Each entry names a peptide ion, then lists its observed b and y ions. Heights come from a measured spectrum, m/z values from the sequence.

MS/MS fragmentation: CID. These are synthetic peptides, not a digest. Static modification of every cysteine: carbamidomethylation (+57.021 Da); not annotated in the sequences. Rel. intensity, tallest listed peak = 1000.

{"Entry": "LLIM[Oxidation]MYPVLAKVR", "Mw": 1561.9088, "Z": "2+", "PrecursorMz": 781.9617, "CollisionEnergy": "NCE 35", "ions": [[227.18, 27, "b2"], [274.19, 30, "y2"], [340.26, 34, "b3"], [343.24, 6, "y6^2"], [391.77, 95, "y7^2"], [402.28, 112, "y3"], [473.30, 203, "y8^2"], [473.32, 203, "y4"], [487.29, 91, "b4"], [538.82, 52, "y9^2"], [586.40, 111, "y5"], [612.34, 440, "y10^2"], [618.34, 111, "b5"], [645.37, 130, "b11^2"], [668.88, 1000, "y11^2"], [685.47, 131, "y6"], [694.91, 121, "b12^2"], [725.42, 337, "y12^2"], [878.45, 7, "b7"], [945.59, 722, "y8"], [977.52, 50, "b8"], [1076.63, 535, "y9"], [1090.60, 47, "b9"], [1161.64, 63, "b10"], [1223.66, 241, "y10"], [1289.74, 5, "b11"], [1336.75, 58, "y11"], [1388.80, 83, "b12"]]}

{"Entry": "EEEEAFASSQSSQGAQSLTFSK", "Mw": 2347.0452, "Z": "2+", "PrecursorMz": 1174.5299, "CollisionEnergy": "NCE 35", "ions": [[381.21, 129, "y3"], [388.14, 27, "b3"], [482.26, 366, "y4"], [517.18, 32, "b4"], [577.30, 13, "y11^2"], [588.21, 90, "b5"], [595.34, 128, "y5"], [682.38, 440, "y6"], [728.36, 26, "y14^2"], [735.28, 188, "b6"], [771.87, 14, "y15^2"], [806.32, 264, "b7"], [807.39, 82, "y16^2"], [810.44, 315, "y7"], [880.93, 44, "y17^2"], [881.47, 210, "y8"], [893.35, 187, "b8"], [916.44, 124, "y18^2"], [938.49, 914, "y9"], [980.38, 140, "b9"], [1045.49, 44, "y20^2"], [1066.55, 276, "y10"], [1108.44, 231, "b10"], [1153.58, 477, "y11"], [1195.47, 110, "b11"], [1240.62, 843, "y12"], [1282.51, 80, "b12"], [1368.68, 329, "y13"], [1410.57, 271, "b13"], [1455.71, 662, "y14"], [1467.59, 71, "b14"], [1538.62, 150, "b15"], [1542.74, 1000, "y15"], [1613.78, 731, "y16"], [1666.68, 213, "b16"], [1753.71, 68, "b17"], [1760.84, 261, "y17"], [1831.88, 108, "y18"], [1866.80, 186, "b18"], [1960.92, 9, "y19"], [1967.85, 98, "b19"]]}

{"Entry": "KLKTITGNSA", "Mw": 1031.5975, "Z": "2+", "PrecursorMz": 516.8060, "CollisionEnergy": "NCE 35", "ions": [[177.09, 161, "y2"], [242.19, 197, "b2"], [291.13, 42, "y3"], [292.71, 3, "b5^2"], [343.23, 39, "b6^2"], [348.15, 43, "y4"], [370.28, 336, "b3"], [396.22, 16, "y8^2"], [428.77, 161, "b8^2"], [449.20, 598, "y5"], [452.76, 35, "y9^2"], [471.33, 184, "b4"], [472.28, 1000, "b9^2"], [562.28, 131, "y6"], [584.41, 442, "b5"], [663.33, 261, "y7"], [685.46, 306, "b6"], [742.48, 141, "b7"], [791.43, 423, "y8"], [856.53, 264, "b8"], [904.51, 596, "y9"], [943.56, 9, "b9"]]}

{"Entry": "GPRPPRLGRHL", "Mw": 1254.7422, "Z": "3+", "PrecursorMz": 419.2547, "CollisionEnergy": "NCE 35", "ions": [[132.10, 24, "y1"], [135.08, 2, "y2^2"], [155.08, 10, "b2"], [156.09, 15, "b3^2"], [204.62, 3, "b4^2"], [213.13, 2, "y3^2"], [241.65, 7, "y4^2"], [253.15, 13, "b5^2"], [269.16, 81, "y2"], [298.19, 21, "y5^2"], [311.18, 88, "b3"], [331.20, 140, "b6^2"], [387.74, 22, "b7^2"], [408.24, 102, "b4"], [424.76, 51, "y7^2"], [425.26, 51, "y3"], [473.29, 1000, "y8^2"], [482.28, 69, "y4"], [494.30, 477, "b9^2"], [505.29, 10, "b5"], [595.37, 106, "y5"], [599.87, 3, "y10^2"], [661.39, 3, "b6"], [751.47, 1, "y6"], [774.47, 1, "b7"], [831.49, 17, "b8"], [848.52, 2, "y7"], [945.57, 1, "y8"], [987.60, 1, "b9"]]}

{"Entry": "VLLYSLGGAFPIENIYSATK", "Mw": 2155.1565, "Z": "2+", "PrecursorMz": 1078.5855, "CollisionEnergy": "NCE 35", "ions": [[319.20, 9, "y3"], [326.24, 7, "b3"], [406.23, 47, "y4"], [489.31, 11, "b4"], [568.30, 12, "y10^2"], [569.29, 79, "y5"], [576.34, 23, "b5"], [641.84, 8, "y11^2"], [677.36, 10, "y12^2"], [682.38, 37, "y6"], [689.42, 50, "b6"], [734.38, 8, "y14^2"], [746.44, 38, "b7"], [796.42, 86, "y7"], [803.47, 43, "b8"], [834.44, 35, "y16^2"], [874.50, 184, "b9"], [915.97, 144, "y17^2"], [925.46, 114, "y8"], [972.51, 119, "y18^2"], [1021.57, 314, "b10"], [1029.05, 36, "y19^2"], [1038.55, 68, "y9"], [1118.62, 61, "b11"], [1135.60, 1000, "y10"], [1231.71, 44, "b12"], [1282.67, 577, "y11"], [1353.70, 163, "y12"], [1360.75, 29, "b13"], [1410.73, 195, "y13"], [1467.75, 308, "y14"], [1474.79, 23, "b14"], [1580.83, 51, "y15"], [1587.88, 50, "b15"], [1667.86, 61, "y16"], [1750.94, 16, "b16"], [1830.93, 4, "y17"], [1837.97, 14, "b17"], [1909.01, 18, "b18"]]}

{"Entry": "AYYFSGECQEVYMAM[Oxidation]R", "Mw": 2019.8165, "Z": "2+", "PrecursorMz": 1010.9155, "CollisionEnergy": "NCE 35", "ions": [[322.15, 39, "y2"], [393.19, 184, "y3"], [398.17, 87, "b3"], [522.24, 1, "y8^2"], [524.23, 401, "y4"], [545.24, 37, "b4"], [602.25, 1, "y9^2"], [632.27, 44, "b5"], [666.77, 9, "y10^2"], [687.30, 1000, "y5"], [689.29, 44, "b6"], [695.28, 12, "y11^2"], [738.80, 58, "y12^2"], [786.36, 264, "y6"], [812.33, 382, "y13^2"], [818.34, 130, "b7"], [893.87, 477, "y14^2"], [915.41, 186, "y7"], [975.40, 66, "y15^2"], [978.37, 209, "b8"], [1043.46, 151, "y8"], [1106.42, 84, "b9"], [1203.50, 346, "y9"], [1235.47, 159, "b10"], [1332.54, 124, "y10"], [1334.54, 601, "b11"], [1389.56, 396, "y11"], [1476.59, 348, "y12"], [1497.60, 302, "b12"], [1623.66, 72, "y13"], [1628.64, 189, "b13"], [1699.68, 76, "b14"], [1786.72, 8, "y14"], [1846.71, 56, "b15"]]}

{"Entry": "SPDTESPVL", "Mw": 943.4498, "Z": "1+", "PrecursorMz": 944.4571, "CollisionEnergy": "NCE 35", "ions": [[300.12, 49, "b3"], [328.22, 125, "y3"], [401.17, 69, "b4"], [415.26, 241, "y4"], [530.21, 313, "b5"], [544.30, 16, "y5"], [617.24, 912, "b6"], [645.35, 55, "y6"], [714.29, 88, "b7"], [760.37, 34, "y7"], [813.36, 1000, "b8"], [857.43, 27, "y8"]]}

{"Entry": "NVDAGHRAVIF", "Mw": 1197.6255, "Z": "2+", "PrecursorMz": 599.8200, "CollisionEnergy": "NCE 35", "ions": [[214.12, 34, "b2"], [279.17, 75, "y2"], [303.19, 4, "y5^2"], [329.15, 34, "b3"], [375.69, 11, "b7^2"], [378.24, 13, "y3"], [400.18, 53, "b4"], [400.23, 53, "y7^2"], [411.20, 186, "b8^2"], [435.75, 31, "y8^2"], [449.28, 7, "y4"], [457.20, 14, "b5"], [460.74, 593, "b9^2"], [493.26, 144, "y9^2"], [517.28, 1000, "b10^2"], [542.80, 45, "y10^2"], [594.26, 7, "b6"], [605.38, 20, "y5"], [742.44, 43, "y6"], [750.36, 26, "b7"], [799.46, 84, "y7"], [821.40, 51, "b8"], [870.49, 86, "y8"], [920.47, 182, "b9"], [985.52, 149, "y9"], [1033.55, 42, "b10"], [1084.59, 5, "y10"]]}

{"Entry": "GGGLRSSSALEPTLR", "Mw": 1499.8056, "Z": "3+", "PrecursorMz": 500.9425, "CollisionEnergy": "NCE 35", "ions": [[172.07, 2, "b3"], [175.12, 34, "y1"], [195.13, 4, "y3^2"], [243.66, 227, "y4^2"], [285.16, 6, "b4"], [288.20, 27, "y2"], [308.16, 30, "b7^2"], [308.18, 30, "y5^2"], [351.68, 9, "b8^2"], [364.72, 59, "y6^2"], [387.20, 111, "b9^2"], [389.25, 50, "y3"], [400.24, 27, "y7^2"], [441.26, 32, "b5"], [443.74, 336, "b10^2"], [443.75, 336, "y8^2"], [486.30, 1000, "y4"], [487.27, 238, "y9^2"], [508.26, 224, "b11^2"], [528.29, 8, "b6"], [556.79, 20, "b12^2"], [607.31, 7, "b13^2"], [608.84, 18, "y11^2"], [615.32, 337, "b7"], [615.35, 337, "y5"], [663.85, 12, "b14^2"], [693.89, 32, "y13^2"], [702.35, 44, "b8"], [722.40, 1, "y14^2"], [728.43, 73, "y6"], [773.39, 179, "b9"], [799.47, 7, "y7"], [886.47, 74, "b10"], [886.50, 74, "y8"], [1015.52, 86, "b11"]]}

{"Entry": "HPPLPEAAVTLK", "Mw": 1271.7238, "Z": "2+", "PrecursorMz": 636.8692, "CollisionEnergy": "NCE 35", "ions": [[235.12, 42, "b2"], [260.20, 4, "y2"], [361.24, 7, "y3"], [366.22, 1, "y7^2"], [407.22, 1, "b8^2"], [414.74, 1, "y8^2"], [445.26, 5, "b4"], [456.75, 1, "b9^2"], [460.31, 2, "y4"], [471.29, 2, "y9^2"], [507.27, 4, "b10^2"], [519.81, 6, "y10^2"], [531.35, 5, "y5"], [568.34, 1000, "y11^2"], [602.39, 7, "y6"], [671.35, 3, "b6"], [731.43, 1, "y7"], [742.39, 2, "b7"], [813.43, 4, "b8"], [828.48, 21, "y8"], [912.49, 7, "b9"], [941.57, 13, "y9"], [1013.54, 5, "b10"], [1038.62, 93, "y10"], [1126.63, 6, "b11"], [1135.67, 23, "y11"]]}

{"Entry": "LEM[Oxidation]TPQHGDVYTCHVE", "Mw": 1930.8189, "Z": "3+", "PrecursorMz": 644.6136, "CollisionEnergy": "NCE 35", "ions": [[243.13, 88, "b2"], [247.13, 15, "y2"], [323.14, 8, "y5^2"], [384.19, 34, "y3"], [390.17, 31, "b3"], [404.67, 38, "y6^2"], [427.20, 26, "b7^2"], [454.20, 10, "y7^2"], [455.71, 11, "b8^2"], [491.22, 35, "b4"], [513.22, 74, "b9^2"], [540.23, 28, "y9^2"], [544.22, 54, "y4"], [562.76, 159, "b10^2"], [588.27, 16, "b5"], [608.76, 46, "y10^2"], [644.29, 1, "b11^2"], [645.27, 1, "y5"], [672.79, 12, "y11^2"], [694.81, 16, "b12^2"], [716.33, 15, "b6"], [721.31, 364, "y12^2"], [771.84, 420, "y13^2"], [774.83, 16, "b13^2"], [808.33, 155, "y6"], [843.36, 72, "b14^2"], [845.35, 1000, "y14^2"], [853.39, 8, "b7"], [892.89, 55, "b15^2"], [907.40, 50, "y7"], [909.87, 169, "y15^2"], [1022.42, 13, "y8"], [1025.44, 17, "b9"], [1079.45, 40, "y9"], [1124.50, 20, "b10"], [1216.51, 10, "y10"], [1287.57, 2, "b11"], [1344.56, 1, "y11"], [1441.62, 2, "y12"], [1548.65, 1, "b13"]]}

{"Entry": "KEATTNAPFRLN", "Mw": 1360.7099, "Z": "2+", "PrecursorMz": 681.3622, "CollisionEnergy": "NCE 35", "ions": [[246.14, 15, "y2"], [258.14, 46, "b2"], [323.16, 16, "b6^2"], [329.18, 60, "b3"], [359.21, 27, "y6^2"], [402.25, 68, "y3"], [407.21, 6, "b8^2"], [416.23, 4, "y7^2"], [430.23, 37, "b4"], [517.27, 11, "y9^2"], [531.28, 58, "b5"], [549.31, 56, "y4"], [558.79, 277, "b10^2"], [615.34, 471, "b11^2"], [617.31, 39, "y11^2"], [645.32, 109, "b6"], [646.37, 1000, "y5"], [716.36, 261, "b7"], [717.40, 426, "y6"], [813.41, 11, "b8"], [831.45, 315, "y7"], [932.49, 309, "y8"], [960.48, 46, "b9"], [1033.54, 213, "y9"], [1104.58, 448, "y10"], [1116.58, 26, "b10"], [1229.66, 12, "b11"], [1233.62, 384, "y11"]]}